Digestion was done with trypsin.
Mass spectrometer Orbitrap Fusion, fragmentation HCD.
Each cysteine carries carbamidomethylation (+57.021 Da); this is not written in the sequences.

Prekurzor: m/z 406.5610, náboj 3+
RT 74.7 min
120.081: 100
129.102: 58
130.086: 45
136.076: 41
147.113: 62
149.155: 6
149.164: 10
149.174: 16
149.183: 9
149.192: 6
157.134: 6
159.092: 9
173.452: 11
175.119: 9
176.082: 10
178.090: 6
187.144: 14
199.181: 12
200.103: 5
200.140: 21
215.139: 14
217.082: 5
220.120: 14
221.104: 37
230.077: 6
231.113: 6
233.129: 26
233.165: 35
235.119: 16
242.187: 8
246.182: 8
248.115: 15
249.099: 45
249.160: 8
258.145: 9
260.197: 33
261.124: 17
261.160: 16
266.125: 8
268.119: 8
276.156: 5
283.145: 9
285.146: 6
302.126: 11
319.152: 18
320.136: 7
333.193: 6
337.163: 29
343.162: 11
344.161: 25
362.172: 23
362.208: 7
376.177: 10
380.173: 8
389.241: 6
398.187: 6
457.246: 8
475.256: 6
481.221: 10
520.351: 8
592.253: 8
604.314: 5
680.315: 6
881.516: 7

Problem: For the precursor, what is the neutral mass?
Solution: Using (m/z − 1.00728) × 3, the mass is 1216.661 Da.

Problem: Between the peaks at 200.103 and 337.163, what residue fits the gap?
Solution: A gap of 137.060 fits histidine (H), residue mass 137.059.

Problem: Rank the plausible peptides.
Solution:
1. AQHPYTIFLK: 0.99

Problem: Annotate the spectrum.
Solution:
120.08  Imm-F
129.10  y1-H2O
130.09  y1-NH3
136.08  Imm-Y
147.11  y1
200.10  b2
242.19  y2-H2O
260.20  y2
319.15  b3-H2O
320.14  b3-NH3
337.16  b3
344.16  int PYT-H2O
362.17  int PYT
362.21  int TIF
475.26  int PYTI
520.35  y4
680.32  b6-H2O
881.52  y7

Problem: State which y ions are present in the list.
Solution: y1, y2, y4 and y7.

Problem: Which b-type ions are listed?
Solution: b2 and b3.

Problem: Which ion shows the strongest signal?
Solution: m/z 120.081: Imm-F, the immonium ion of phenylalanine.